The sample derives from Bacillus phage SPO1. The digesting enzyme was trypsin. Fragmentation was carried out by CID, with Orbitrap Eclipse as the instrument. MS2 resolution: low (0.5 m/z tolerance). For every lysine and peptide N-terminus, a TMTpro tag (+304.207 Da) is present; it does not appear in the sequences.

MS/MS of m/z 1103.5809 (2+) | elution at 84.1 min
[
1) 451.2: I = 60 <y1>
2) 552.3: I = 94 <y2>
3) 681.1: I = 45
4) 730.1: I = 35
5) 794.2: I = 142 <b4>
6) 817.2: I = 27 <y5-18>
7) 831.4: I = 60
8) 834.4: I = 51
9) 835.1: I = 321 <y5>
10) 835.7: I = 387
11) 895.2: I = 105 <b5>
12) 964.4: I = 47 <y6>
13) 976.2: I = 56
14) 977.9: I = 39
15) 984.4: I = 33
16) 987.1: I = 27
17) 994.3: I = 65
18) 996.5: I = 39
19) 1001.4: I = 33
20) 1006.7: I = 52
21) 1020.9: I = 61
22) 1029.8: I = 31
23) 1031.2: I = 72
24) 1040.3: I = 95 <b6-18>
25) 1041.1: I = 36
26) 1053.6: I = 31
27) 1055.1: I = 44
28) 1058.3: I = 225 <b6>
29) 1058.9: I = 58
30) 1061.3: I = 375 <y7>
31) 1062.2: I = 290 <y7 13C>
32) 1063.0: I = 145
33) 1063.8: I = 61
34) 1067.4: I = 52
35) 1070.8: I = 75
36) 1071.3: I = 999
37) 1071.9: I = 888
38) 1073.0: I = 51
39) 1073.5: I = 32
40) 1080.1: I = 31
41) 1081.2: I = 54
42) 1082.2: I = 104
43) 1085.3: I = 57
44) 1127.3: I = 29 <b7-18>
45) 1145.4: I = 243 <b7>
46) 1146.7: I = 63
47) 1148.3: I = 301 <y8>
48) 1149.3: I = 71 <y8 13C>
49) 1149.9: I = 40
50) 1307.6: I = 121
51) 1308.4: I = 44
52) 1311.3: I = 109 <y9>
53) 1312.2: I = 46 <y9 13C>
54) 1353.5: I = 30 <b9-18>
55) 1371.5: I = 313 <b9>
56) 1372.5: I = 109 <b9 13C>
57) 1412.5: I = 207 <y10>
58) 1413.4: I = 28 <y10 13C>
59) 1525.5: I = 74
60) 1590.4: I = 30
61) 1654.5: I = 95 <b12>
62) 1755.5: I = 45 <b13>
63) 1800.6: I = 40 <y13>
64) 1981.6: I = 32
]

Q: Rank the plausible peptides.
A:
  TM(ox)QLTYSPEPGETK (near certain, 99%)

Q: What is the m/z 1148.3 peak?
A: For m/z 1148.3, the assignment is y8: the last 8 residues (SPEPGETK), charge 1+.

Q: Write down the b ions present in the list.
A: b4, b5, b6, b7, b9, b12 and b13.

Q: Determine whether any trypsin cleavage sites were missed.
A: Zero.

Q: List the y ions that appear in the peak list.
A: y1, y2, y5, y6, y7, y8, y9, y10 and y13.